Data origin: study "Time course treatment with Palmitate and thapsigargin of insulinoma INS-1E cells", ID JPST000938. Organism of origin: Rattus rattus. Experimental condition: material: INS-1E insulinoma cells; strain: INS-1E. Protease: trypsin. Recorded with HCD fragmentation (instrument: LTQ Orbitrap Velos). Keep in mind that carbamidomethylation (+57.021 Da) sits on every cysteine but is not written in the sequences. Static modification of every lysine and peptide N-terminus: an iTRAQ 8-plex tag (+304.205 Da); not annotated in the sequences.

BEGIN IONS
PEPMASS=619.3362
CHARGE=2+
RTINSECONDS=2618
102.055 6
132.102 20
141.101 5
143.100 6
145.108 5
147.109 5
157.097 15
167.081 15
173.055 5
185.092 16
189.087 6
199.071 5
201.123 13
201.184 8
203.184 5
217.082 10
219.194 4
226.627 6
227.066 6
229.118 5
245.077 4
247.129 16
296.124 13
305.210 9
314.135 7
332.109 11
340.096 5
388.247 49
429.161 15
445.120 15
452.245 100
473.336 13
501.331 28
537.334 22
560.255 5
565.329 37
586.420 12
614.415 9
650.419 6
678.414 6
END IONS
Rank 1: M[Oxidation]LIPSEDL - confident
Elemental formula: C47[13C]7H92N11[15N]O18S
Calculated mass: 1236.6578 Da
Explained intensity: 58%
Backbone bonds with an ion: 5 of 7
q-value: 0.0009
Source protein: Transmembrane protein 184A (Tmem184a, Q4QQS1)
Location: 418-425
Order taken from the database: P4-E6
Interpreted peaks:
immonium E: 102.055
y1: 132.102
y2-H2O: 229.118
y2: 247.129
internal PSE-H2O: 296.124
whole tag: 305.210
internal PSE: 314.135
internal SED: 332.109
internal PSED: 429.161
b1: 452.245
b2-CH4SO: 501.331
a2: 537.334
y5: 560.255
b2: 565.329
b3-CH4SO: 614.415
a3: 650.419
b3: 678.414